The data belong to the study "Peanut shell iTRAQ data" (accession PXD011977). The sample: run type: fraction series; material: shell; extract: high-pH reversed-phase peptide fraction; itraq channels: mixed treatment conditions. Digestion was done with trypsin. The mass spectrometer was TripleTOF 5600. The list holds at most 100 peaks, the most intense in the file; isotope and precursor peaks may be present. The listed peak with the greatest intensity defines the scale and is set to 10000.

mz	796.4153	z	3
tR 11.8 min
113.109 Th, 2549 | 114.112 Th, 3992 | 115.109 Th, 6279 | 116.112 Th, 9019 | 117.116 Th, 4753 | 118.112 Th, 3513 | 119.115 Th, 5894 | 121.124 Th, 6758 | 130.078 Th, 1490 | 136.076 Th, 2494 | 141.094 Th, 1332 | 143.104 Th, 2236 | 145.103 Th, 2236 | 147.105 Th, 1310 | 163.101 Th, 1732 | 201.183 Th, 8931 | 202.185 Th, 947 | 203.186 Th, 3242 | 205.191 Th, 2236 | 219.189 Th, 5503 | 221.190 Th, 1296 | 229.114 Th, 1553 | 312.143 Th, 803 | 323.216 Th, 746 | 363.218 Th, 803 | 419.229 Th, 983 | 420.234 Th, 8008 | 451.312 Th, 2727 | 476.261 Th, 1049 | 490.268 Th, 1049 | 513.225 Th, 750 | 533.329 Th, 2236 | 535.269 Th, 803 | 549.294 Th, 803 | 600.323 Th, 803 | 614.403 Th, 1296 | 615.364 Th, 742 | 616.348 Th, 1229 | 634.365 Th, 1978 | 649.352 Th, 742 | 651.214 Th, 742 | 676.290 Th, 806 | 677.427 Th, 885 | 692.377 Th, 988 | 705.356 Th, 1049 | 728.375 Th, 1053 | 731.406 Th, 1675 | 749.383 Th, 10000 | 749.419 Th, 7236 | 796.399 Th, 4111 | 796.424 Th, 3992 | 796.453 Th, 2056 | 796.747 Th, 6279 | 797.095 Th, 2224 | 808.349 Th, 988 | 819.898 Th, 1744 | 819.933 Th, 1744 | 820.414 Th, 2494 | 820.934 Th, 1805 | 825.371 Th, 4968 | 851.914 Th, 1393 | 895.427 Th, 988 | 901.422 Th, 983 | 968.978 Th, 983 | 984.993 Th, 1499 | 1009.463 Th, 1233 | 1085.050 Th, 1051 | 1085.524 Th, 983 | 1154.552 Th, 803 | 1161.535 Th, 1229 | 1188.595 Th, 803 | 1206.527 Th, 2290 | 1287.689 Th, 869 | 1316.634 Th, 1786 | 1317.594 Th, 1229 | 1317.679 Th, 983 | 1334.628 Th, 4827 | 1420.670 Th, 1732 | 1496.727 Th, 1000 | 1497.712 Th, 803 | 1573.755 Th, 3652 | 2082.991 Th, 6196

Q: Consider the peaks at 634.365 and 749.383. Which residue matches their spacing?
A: The spacing comes out at 115.018. That corresponds to aspartate (D), residue mass 115.027.

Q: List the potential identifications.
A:
* [+304.2054]-DLTDPVQDRNDEAYK[+304.2054] | 0.99

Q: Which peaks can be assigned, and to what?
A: 749.383 is b4, 116.112 is reporter, 420.234 is b1, 115.109 is reporter, 119.115 is reporter, 117.116 is reporter, 114.112 is reporter, 1573.755 is b11, 118.112 is reporter, 451.312 is y1, 113.109 is reporter, 136.076 is Imm-Y, 533.329 is b2, 634.365 is b3, 819.933 is y11²⁺, 851.914 is b12²⁺, 616.348 is b3-H2O, 968.978 is b14²⁺, 600.323 is y7²⁺, 1188.595 is b8

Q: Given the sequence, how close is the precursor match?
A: The calculated m/z is 796.4148, so the error is +0.6 ppm.

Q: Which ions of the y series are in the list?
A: y1, y7 and y11.

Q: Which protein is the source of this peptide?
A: Glycosyltransferase (Ahy_A02g009745, A0A445EHW0), residues 188 to 202 (other genes whose proteins hold it: 1).

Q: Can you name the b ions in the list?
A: b1, b2, b3, b4, b8, b11, b12 and b14.